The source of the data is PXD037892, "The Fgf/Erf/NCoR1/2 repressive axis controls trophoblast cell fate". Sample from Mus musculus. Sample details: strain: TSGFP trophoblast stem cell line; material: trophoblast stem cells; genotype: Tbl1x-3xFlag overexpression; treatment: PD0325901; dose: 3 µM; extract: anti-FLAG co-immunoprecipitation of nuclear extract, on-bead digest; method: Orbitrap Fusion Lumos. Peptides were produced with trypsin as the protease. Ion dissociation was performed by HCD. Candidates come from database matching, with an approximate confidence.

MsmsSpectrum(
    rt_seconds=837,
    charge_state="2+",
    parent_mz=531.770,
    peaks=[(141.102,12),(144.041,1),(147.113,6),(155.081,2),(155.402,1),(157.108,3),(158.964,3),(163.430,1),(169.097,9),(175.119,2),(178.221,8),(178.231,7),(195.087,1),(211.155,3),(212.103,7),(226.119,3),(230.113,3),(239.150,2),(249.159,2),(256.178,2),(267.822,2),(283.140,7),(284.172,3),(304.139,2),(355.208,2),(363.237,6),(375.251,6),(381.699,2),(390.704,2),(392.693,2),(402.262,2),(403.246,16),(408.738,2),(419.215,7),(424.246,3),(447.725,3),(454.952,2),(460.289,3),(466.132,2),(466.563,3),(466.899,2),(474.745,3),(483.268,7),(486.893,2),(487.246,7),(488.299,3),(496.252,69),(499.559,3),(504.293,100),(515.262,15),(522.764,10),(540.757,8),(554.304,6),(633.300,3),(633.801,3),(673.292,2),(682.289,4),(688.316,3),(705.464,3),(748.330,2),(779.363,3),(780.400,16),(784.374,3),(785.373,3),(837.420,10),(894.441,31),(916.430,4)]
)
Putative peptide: APGGPEAGAAHK
Confidence in the match: 99%
Modified residues: none; Chemical formula: C45H71N15O15; Matched intensity: 47%; Cleavages seen: 9 of 11; Precursor neutral mass: 1061.525 Da; Order taken from the database: P5-E6, G8-A9
Peaks accounted for:
- a(2), 141.102
- y(1), 147.113
- internal PG, 155.081
- b(2), 169.097
- internal PGG, 212.103
- b(3), 226.119
- b(4), 283.140
- y(2), 284.172
- y(3), 355.208
- y(8)-H2O++, 381.699
- y(8)++, 390.704
- y(9)++, 419.215
- y(10)++, 447.725
- y(5), 483.268
- y(11)-H2O++, 487.246
- y(11)++, 496.252
- parent-H2O++, 522.764
- y(6), 554.304
- b(10), 779.363
- y(8), 780.400
- y(9), 837.420
- y(10), 894.441
- b(11), 916.430